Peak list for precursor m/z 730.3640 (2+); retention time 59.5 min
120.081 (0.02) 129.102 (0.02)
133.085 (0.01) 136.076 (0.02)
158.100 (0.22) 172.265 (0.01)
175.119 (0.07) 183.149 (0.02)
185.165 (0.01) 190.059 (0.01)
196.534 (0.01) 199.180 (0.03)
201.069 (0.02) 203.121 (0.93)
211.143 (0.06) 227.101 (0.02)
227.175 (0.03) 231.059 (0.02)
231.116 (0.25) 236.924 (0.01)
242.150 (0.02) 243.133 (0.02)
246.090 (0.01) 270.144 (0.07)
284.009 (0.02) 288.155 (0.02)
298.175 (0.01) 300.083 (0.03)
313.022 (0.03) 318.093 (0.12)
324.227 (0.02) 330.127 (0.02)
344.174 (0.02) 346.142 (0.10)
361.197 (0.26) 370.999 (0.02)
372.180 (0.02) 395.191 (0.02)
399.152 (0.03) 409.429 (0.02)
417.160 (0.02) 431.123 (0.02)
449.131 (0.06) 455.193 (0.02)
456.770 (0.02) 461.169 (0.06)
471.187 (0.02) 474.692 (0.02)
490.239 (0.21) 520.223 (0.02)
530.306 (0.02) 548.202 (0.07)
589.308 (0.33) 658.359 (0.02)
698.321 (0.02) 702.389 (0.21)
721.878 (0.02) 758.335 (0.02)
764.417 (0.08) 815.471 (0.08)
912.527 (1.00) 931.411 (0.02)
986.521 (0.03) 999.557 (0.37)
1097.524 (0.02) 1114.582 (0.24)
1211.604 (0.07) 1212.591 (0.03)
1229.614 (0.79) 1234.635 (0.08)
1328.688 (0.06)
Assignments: [(175.119, "y1 +R"), (361.197, "y2 +W"), (490.239, "y3 +E"), (589.308, "y4 +V"), (702.389, "y5 +I"), (815.471, "y6 +L"), (912.527, "y7 +P"), (456.770, "y7++"), (999.557, "y8 +S"), (1114.582, "y9 +D"), (1229.614, "y10 +D"), (1328.688, "y11 +V"), (231.116, "b2 +MV"), (346.142, "b3 +D"), (461.169, "b4 +D"), (548.202, "b5 +S"), (758.335, "b7 +PL"), (344.174, "y2-NH3"), (1211.604, "y10-H2O"), (1212.591, "y10-NH3"), (203.121, "a2"), (183.149, "int PL-CO"), (199.180, "int LI-CO"), (211.143, "int PL"), (227.175, "int LI"), (231.059, "int DD"), (298.175, "int SPL"), (300.083, "int DDS-H2O"), (318.093, "int DDS"), (324.227, "int PLI"), (330.127, "int VDD"), (417.160, "int VDDS")]
Rank 1: MVDDSPLIVEWR - near certain, 99%
PTMs: none | Calculated monoisotopic mass: 1458.7177 Da | Precursor error: -2.9 ppm | Bond coverage: 11 of 11 | Protein: Geranylgeranyl transferase type-2 subunit alpha (RABGGTA, Q92696) | Protein's organism: Homo sapiens | Precursor neutral mass: 1458.713 Da | Order not shown by the fragments: none

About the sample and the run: Species: Homo sapiens. Which fragmentation method? HCD.